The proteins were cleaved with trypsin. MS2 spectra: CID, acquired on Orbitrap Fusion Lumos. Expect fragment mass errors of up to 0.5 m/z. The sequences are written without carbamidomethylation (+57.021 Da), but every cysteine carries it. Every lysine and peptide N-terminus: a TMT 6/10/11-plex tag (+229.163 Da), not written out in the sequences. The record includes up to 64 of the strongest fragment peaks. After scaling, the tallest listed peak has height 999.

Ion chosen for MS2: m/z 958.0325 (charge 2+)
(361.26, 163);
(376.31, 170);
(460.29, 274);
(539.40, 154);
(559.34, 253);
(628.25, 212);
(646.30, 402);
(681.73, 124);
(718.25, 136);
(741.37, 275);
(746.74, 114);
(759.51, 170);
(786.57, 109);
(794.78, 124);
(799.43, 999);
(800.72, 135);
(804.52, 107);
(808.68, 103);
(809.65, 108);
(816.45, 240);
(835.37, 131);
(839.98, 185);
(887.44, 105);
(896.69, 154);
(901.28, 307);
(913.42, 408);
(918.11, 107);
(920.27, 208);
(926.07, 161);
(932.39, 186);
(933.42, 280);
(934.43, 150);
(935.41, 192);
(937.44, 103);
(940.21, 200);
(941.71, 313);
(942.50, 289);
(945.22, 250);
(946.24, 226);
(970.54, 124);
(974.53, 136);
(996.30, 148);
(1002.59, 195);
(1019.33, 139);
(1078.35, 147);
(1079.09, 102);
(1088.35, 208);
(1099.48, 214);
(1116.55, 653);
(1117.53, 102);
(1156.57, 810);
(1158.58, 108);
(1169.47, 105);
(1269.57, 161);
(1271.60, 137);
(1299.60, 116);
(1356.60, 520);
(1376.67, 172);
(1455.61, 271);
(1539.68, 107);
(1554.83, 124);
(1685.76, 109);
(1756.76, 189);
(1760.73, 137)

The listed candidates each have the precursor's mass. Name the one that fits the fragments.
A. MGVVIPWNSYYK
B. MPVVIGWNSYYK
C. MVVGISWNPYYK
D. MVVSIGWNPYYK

The answer is D. Number of matched b and y ions: 7 for A, 6 for B, 17 for C and 20 for D.

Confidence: confident
Fragment assignments: 361.26 -> b(1), 376.31 -> y(1), 460.29 -> b(2), 539.40 -> y(2), 559.34 -> b(3), 628.25 -> b(4)-H2O, 646.30 -> b(4), 741.37 -> b(5)-H2O, 759.51 -> b(5), 799.43 -> y(4), 816.45 -> b(6), 913.42 -> y(5), 974.53 -> a(7), 1002.59 -> b(7), 1099.48 -> y(6), 1116.55 -> b(8), 1117.53 -> b(8) 13C, 1156.57 -> y(7), 1269.57 -> y(8), 1356.60 -> y(9), 1376.67 -> b(10), 1455.61 -> y(10), 1539.68 -> b(11), 1554.83 -> y(11)